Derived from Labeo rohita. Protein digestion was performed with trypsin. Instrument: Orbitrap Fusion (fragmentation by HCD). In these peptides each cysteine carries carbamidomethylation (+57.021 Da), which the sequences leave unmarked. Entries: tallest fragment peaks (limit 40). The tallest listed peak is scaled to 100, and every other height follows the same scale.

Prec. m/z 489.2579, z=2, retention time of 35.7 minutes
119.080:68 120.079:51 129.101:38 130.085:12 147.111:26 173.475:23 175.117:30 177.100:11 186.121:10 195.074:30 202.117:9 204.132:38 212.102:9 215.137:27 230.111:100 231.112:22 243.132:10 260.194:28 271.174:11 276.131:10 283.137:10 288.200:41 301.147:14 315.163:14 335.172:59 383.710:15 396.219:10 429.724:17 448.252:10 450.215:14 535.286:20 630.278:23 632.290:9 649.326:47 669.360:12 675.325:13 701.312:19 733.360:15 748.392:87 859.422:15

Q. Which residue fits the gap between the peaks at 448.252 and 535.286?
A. The spacing comes out at 87.034. That corresponds to serine (S), residue mass 87.032.

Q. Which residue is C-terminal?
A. Lysine, K.

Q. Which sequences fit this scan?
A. TQVNSIMGK
Confidence: 99%

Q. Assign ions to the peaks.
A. 147.111 (y1), 204.132 (y2), 335.172 (y3), 448.252 (y4), 535.286 (y5), 649.326 (y6), 748.392 (y7), 230.111 (b2), 129.101 (y1-H2O), 130.085 (y1-NH3), 186.121 (y2-H2O), 859.422 (y8-NH3), 429.724 (y8-H2O 2+), 212.102 (b2-H2O), 202.117 (a2), 283.137 (internal-VNS-H2O), 301.147 (internal-VNS), 315.163 (internal-NSI), 231.112 (b2 iso1)

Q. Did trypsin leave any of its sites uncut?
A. Zero.